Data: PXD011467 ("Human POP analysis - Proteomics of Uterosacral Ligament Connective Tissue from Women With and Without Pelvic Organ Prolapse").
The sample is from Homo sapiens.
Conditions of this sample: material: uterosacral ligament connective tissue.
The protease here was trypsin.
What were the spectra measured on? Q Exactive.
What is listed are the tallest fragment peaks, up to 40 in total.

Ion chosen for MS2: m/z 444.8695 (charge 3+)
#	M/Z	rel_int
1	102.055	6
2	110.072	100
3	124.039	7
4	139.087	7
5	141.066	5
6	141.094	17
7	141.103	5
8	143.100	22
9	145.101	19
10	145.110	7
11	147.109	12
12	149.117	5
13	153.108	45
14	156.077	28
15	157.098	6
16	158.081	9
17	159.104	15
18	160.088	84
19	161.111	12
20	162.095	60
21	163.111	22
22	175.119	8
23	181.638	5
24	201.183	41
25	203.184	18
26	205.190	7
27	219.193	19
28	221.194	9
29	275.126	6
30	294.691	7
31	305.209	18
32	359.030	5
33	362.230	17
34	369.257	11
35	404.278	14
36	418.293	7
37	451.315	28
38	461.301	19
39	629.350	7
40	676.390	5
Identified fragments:
y1 +H	156.077
b1 +(+304.21)-V	404.278
b2 +G	461.301
y2-18	275.126
Imm-E	102.055
Imm-H	110.072
Best candidate: (+304.21)-VGMEDM(+15.99)GHH, tentative, 55%; alternatively (+304.21)-VGM(+15.99)EDMGHH, speculative, 35%
These differ only in where the modification sits.
Taxon: Homo sapiens
Observed mass: 1331.587 Da